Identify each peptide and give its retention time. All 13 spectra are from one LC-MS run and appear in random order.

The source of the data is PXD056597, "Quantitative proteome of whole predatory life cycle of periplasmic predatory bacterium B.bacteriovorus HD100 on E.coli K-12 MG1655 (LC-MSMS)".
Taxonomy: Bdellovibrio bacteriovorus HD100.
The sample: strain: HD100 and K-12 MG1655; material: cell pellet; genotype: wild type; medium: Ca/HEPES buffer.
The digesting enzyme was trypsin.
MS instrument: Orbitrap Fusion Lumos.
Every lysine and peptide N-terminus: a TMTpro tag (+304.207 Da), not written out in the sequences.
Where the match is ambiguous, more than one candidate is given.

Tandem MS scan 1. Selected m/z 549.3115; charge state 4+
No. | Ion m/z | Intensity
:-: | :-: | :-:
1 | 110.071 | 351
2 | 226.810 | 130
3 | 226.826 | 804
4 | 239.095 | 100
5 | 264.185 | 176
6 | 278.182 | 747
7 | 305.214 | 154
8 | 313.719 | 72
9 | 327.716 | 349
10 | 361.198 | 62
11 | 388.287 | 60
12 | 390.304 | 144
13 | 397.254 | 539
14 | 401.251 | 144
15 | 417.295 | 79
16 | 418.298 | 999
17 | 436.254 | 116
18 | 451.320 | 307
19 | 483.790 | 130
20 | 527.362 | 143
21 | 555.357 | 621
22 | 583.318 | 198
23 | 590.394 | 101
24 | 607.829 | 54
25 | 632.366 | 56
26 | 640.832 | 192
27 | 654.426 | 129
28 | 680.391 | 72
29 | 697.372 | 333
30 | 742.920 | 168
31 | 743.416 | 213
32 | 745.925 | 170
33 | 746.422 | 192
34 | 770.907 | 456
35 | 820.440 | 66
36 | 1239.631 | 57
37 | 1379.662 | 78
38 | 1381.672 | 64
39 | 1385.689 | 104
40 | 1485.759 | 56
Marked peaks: H immonium at 110.071; b2++ at 278.182; intact tag at 305.214; b3++ at 327.716; a1 at 390.304; y3++ at 397.254; b4++ at 401.251; b1 at 418.298; y1 at 451.320; a2 at 527.362; b2 at 555.357; y6++ at 583.318; y2-NH3 at 590.394; y7++ at 640.832; b3 at 654.426; y8++ at 697.372; y9++ at 770.907; y10++ at 820.440
Interpretation: LHVFLDQEDWRK
Match confidence: 99%
Alternatives: none
Elution time: 72.0 minutes

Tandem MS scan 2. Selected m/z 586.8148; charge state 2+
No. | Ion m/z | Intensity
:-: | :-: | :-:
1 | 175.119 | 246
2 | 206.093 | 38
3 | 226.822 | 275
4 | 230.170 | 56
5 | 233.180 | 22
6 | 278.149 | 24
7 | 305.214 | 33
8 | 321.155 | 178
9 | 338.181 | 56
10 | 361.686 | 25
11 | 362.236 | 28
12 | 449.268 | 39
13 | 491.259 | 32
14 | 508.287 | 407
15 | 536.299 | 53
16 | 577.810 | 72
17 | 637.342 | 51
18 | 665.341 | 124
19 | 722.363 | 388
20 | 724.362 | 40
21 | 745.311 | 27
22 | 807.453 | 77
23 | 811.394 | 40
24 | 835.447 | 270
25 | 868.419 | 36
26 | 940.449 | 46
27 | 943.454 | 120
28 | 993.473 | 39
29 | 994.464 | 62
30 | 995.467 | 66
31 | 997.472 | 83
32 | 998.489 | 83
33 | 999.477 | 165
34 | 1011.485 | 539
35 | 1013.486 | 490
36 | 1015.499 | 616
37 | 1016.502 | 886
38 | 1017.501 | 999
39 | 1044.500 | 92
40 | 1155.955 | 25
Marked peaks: y1 at 175.119; intact tag at 305.214; y2-NH3 at 321.155; y2 at 338.181; b1 at 362.236; b2 at 449.268; y4-NH3 at 491.259; y4 at 508.287; b3 at 536.299; prec-H2O++ at 577.810; b4 at 665.341; b5 at 722.363; y6 at 724.362; a6 at 807.453; y7 at 811.394; b6 at 835.447
Interpretation: GSSEGIYR
Match confidence: 99%
Alternatives: none
Elution time: 35.3 minutes

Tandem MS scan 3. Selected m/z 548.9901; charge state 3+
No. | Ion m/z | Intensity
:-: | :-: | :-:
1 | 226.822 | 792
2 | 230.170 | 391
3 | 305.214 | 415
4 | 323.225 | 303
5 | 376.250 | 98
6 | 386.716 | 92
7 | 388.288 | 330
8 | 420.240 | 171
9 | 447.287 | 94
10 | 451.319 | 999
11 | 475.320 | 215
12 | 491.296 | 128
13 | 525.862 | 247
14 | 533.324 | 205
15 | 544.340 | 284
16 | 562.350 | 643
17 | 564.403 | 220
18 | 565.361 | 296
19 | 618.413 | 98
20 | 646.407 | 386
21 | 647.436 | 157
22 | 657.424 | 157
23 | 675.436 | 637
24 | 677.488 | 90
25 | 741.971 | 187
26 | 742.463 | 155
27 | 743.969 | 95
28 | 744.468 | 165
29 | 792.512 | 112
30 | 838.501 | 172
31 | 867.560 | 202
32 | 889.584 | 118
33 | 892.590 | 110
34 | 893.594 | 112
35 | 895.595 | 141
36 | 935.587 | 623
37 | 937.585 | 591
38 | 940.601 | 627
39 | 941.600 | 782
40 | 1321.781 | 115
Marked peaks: intact tag at 305.214; y1 at 451.319; b2 at 475.320; b3-H2O at 544.340; b3 at 562.350; y2 at 565.361; a4 at 647.436; b4-H2O at 657.424; b4 at 675.436; b5 at 838.501
Interpretation: GLSLYNQNK
Match confidence: 99%
Alternatives: none
Elution time: 59.5 minutes

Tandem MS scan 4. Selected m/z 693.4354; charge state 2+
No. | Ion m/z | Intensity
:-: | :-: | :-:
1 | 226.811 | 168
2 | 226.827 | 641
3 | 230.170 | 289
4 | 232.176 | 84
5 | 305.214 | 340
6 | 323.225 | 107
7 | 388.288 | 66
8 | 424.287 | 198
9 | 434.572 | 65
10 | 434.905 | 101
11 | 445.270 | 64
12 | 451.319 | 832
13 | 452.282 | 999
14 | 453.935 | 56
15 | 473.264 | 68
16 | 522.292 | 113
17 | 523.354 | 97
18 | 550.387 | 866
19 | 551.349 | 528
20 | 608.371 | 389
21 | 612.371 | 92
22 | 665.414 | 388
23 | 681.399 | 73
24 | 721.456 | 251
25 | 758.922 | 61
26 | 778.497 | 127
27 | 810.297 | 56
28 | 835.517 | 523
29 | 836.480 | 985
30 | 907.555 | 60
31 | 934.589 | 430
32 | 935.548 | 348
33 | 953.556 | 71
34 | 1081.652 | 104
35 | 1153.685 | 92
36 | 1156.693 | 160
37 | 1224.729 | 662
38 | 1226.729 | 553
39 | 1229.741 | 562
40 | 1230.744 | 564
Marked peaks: intact tag at 305.214; a1 at 424.287; y1 at 451.319; b1 at 452.282; a2 at 523.354; y2 at 550.387; b2 at 551.349; b3 at 608.371; y3 at 665.414; b4 at 721.456; y4 at 778.497; y5 at 835.517; b5 at 836.480; a6 at 907.555; y6 at 934.589; b6 at 935.548
Interpretation: FVGLDVK
Match confidence: 99%
Alternatives: none
Elution time: 75.2 minutes

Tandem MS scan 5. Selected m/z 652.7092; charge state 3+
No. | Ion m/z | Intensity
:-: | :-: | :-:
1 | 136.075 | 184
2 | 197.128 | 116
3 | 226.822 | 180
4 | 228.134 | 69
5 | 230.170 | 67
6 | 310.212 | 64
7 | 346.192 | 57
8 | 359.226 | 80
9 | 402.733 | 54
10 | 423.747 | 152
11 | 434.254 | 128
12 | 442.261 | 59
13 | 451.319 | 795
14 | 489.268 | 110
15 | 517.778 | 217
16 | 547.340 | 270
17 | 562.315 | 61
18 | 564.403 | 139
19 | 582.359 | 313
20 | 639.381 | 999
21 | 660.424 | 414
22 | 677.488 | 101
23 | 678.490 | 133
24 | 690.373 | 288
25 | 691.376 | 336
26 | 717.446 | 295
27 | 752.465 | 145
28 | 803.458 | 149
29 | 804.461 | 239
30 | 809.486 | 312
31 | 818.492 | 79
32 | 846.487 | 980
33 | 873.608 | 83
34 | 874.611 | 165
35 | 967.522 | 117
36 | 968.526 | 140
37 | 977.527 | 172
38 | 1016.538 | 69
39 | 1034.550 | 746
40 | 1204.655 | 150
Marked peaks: internal GLG at 228.134; b1 at 434.254; y1 at 451.319; b2 at 547.340; y2 at 582.359; y3 at 639.381; b3 at 660.424; b4 at 717.446; y4 at 752.465; y5 at 809.486; a5 at 818.492; b5 at 846.487; b6 at 977.527; b7-H2O at 1016.538; b7 at 1034.550; b9 at 1204.655
Interpretation: EILGEMGLGLGMK
Match confidence: 99%
Alternatives: none
Apparently also in the isolation window: GAEQIYIPVLIK, charge 3, m/z 651.41; its peaks: b3 at 562.315; y2 at 564.403; y3 at 677.488; b4 at 690.373; b5 at 803.458; y5 at 873.608
Elution time: 87.6 minutes

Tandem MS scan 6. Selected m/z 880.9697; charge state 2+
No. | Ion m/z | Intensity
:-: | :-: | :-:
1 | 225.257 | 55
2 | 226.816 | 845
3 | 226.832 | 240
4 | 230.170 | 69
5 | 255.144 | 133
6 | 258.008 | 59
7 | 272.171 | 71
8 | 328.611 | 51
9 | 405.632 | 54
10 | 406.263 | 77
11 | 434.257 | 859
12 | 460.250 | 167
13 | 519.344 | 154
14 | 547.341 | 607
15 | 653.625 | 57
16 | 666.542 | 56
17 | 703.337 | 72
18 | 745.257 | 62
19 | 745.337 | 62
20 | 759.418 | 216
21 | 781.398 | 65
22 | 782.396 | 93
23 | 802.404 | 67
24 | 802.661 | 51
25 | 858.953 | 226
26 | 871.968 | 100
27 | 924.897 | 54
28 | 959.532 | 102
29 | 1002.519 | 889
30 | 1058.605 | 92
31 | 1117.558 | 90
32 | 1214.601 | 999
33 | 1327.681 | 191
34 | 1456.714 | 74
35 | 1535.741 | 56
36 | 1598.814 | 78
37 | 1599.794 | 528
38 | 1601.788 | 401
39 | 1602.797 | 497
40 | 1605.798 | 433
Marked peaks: y2-NH3 at 255.144; y2 at 272.171; a1 at 406.263; b1 at 434.257; y4 at 460.250; a2 at 519.344; b2 at 547.341; y6 at 703.337; b4 at 759.418; y7 at 802.404; prec-H2O++ at 871.968; b6 at 959.532; y9 at 1002.519; b7 at 1058.605; y11 at 1214.601; y12 at 1327.681
Interpretation: EIPDSIVNESTPR
Match confidence: 99%
Alternatives: none
Elution time: 61.2 minutes

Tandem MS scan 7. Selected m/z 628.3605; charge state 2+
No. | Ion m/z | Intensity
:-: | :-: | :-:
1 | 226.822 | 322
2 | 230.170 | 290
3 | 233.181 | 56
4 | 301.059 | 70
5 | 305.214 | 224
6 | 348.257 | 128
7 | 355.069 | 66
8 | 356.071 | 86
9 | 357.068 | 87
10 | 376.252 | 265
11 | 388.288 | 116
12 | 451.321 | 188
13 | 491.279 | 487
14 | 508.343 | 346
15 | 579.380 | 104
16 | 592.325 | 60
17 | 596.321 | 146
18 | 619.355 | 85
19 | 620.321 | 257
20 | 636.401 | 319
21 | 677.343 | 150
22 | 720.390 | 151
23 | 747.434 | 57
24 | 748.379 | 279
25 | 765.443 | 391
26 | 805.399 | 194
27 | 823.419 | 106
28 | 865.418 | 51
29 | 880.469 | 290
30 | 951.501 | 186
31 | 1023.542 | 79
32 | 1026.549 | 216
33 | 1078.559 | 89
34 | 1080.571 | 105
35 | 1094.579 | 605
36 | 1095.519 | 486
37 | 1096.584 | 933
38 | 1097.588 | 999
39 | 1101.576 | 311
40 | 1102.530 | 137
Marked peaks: intact tag at 305.214; a1 at 348.257; b1 at 376.252; y1 at 451.321; b2 at 491.279; y2 at 508.343; y3 at 579.380; a3 at 592.325; prec-H2O++ at 619.355; b3 at 620.321; y4 at 636.401; b4 at 677.343; a5 at 720.390; y5-H2O at 747.434; b5 at 748.379; y5 at 765.443; b6 at 805.399; y6 at 880.469
Interpretation: ADEGAGK
Match confidence: 99%
Alternatives: none
Elution time: 32.4 minutes

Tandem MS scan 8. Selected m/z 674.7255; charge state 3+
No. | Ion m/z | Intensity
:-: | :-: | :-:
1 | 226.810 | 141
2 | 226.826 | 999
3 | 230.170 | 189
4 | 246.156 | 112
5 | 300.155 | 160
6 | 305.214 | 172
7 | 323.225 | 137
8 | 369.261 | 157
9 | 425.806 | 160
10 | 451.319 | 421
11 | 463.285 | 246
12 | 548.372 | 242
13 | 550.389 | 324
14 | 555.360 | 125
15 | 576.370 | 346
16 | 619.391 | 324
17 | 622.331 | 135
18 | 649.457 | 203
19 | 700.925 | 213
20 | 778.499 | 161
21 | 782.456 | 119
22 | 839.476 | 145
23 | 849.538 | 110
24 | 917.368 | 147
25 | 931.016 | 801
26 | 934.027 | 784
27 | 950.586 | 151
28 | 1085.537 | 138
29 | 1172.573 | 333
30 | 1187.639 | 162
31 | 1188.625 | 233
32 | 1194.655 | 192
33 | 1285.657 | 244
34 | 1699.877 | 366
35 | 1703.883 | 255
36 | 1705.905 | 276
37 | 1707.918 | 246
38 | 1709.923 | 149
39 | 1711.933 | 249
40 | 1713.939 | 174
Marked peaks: y2 at 246.156; intact tag at 305.214; b1++ at 369.261; b2++ at 425.806; b5++ at 555.360; b6++ at 619.391; y5 at 622.331; b7++ at 700.925; b8++ at 782.456; b9++ at 839.476; y9 at 1085.537; y10 at 1172.573; y11 at 1285.657
Interpretation: KLSTAQYYNVAR
Match confidence: 99%
Alternatives: none
Elution time: 54.3 minutes

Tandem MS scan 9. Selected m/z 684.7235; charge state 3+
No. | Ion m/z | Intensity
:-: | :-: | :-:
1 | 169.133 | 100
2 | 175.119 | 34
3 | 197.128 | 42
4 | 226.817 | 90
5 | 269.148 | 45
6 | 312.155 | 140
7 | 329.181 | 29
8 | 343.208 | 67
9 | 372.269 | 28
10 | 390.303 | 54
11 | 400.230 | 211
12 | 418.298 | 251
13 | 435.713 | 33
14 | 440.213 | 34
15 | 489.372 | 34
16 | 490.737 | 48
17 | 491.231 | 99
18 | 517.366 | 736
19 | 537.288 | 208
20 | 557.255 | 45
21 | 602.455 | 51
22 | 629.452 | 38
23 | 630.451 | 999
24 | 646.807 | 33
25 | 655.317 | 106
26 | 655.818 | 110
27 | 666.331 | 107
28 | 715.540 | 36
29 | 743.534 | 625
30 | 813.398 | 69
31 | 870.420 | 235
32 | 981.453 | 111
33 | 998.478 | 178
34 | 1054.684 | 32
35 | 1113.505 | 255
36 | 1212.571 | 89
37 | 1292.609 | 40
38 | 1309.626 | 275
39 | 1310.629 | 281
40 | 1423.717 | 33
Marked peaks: internal PV-CO at 169.133; y1 at 175.119; internal PV at 197.128; y5++ at 269.148; internal PVD at 312.155; y3 at 343.208; a1 at 390.303; y4 at 400.230; b1 at 418.298; y8++ at 435.713; internal PVDQ at 440.213; a2 at 489.372; y9-H2O++ at 490.737; y9-NH3++ at 491.231; b2 at 517.366; y5 at 537.288; y10++ at 557.255; a3 at 602.455; b3 at 630.451; y12-NH3++ at 646.807; y12++ at 655.317; y12++ M+1 at 655.818; y6 at 666.331; a4 at 715.540; b4 at 743.534; y7 at 813.398; y8 at 870.420; y9-NH3 at 981.453; y9 at 998.478; b7 at 1054.684; y10 at 1113.505; y11 at 1212.571; y12-NH3 at 1292.609; y12 at 1309.626; y12 M+1 at 1310.629
Interpretation: LVILPVDQGFEHGPAR
Match confidence: 99%
Alternatives: none
Elution time: 79.3 minutes

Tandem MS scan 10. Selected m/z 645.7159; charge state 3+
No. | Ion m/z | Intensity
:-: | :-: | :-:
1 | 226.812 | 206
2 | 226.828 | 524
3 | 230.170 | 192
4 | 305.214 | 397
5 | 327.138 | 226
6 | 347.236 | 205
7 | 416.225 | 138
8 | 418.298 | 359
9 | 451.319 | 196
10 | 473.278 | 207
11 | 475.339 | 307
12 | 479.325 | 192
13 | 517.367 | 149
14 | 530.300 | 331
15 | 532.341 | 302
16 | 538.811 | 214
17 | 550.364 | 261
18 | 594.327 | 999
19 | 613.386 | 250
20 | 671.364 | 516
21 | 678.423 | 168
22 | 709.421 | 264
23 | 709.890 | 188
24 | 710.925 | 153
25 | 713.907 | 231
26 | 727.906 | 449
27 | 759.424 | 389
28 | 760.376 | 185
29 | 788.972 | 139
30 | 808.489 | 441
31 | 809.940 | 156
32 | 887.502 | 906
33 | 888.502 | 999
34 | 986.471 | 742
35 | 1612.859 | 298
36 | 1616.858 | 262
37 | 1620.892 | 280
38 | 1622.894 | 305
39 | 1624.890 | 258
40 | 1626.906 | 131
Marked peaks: intact tag at 305.214; y4 at 416.225; b1 at 418.298; b3++ at 475.339; b2 at 517.367; y10++ at 709.890; b7++ at 710.925; y11++ at 759.424; y7 at 760.376; b9++ at 788.972; y9 at 986.471
Interpretation: IVKPENMVGPSR
Match confidence: 99%
Alternatives: none
Elution time: 57.4 minutes

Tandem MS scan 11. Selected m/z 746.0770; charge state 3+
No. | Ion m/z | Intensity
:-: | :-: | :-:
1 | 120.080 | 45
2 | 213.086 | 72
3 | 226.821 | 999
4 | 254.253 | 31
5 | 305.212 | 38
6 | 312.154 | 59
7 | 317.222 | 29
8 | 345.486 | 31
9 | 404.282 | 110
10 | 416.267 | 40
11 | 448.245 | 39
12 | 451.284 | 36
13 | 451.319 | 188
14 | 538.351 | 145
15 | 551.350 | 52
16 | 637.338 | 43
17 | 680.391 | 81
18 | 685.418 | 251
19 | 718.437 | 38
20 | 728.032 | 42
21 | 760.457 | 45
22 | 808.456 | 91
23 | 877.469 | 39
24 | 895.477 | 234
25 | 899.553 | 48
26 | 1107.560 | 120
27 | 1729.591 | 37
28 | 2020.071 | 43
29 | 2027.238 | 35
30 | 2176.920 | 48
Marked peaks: F immonium at 120.080; internal PD at 213.086; intact tag at 305.212; internal PDV at 312.154; b1 at 404.282; y1 at 451.319; y2 at 538.351; b2 at 551.350; b3 at 680.391; y3 at 685.418; b4 at 808.456; b5-H2O at 877.469; b5 at 895.477; y5 at 899.553; b7 at 1107.560
Interpretation: VFEQSPDVMTLFSK
Match confidence: 99%
Alternatives: none
Elution time: 88.9 minutes

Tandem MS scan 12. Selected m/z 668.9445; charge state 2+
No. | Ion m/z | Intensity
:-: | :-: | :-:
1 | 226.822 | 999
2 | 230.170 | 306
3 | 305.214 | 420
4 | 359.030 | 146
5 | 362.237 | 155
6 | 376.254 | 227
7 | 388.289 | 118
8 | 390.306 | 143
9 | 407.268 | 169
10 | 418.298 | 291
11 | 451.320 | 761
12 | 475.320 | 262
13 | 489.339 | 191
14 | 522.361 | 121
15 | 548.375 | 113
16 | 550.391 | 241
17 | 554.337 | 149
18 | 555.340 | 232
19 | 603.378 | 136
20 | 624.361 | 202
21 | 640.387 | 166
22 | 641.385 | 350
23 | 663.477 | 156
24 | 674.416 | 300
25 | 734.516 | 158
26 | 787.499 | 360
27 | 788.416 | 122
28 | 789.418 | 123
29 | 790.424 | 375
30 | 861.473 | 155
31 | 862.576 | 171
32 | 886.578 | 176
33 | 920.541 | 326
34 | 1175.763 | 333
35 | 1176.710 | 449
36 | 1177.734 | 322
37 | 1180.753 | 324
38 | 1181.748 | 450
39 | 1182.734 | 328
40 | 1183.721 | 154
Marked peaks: intact tag at 305.214; b1 at 362.237; y1 at 451.320; b2 at 475.320; y2 at 550.391; b4 at 603.378; y3 at 663.477; b5 at 674.416; y4 at 734.516; b6 at 787.499; y6 at 862.576; b7 at 886.578
Interpretation: GIGAAIVK
Match confidence: 95%
Alternatives: none
Elution time: 63.1 minutes

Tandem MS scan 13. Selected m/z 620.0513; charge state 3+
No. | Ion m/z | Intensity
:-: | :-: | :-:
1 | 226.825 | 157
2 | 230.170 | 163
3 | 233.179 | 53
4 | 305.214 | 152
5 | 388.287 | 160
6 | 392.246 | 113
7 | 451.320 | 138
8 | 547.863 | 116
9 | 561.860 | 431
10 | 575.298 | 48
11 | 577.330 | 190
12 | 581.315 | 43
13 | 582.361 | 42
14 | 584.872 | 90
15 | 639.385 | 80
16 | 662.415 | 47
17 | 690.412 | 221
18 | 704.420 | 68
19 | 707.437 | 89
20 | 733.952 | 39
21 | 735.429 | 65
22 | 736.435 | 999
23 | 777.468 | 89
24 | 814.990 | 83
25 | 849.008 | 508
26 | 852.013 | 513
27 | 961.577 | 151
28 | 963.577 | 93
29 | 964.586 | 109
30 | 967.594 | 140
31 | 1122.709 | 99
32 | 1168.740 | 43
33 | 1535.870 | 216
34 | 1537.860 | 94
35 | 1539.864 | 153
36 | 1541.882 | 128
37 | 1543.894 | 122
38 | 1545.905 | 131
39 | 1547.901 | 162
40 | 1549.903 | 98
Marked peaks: intact tag at 305.214; b1 at 392.246; y1 at 451.320; b5++ at 561.860; b3 at 577.330; y2 at 582.361; y5++ at 584.872; y3 at 639.385; a4 at 662.415; b4 at 690.412; b8++ at 704.420; y8++ at 733.952; y4 at 736.435; b5 at 1122.709; y5 at 1168.740
Interpretation: SGQLKPGMK
Match confidence: 99%
Alternatives: none
Elution time: 48.7 minutes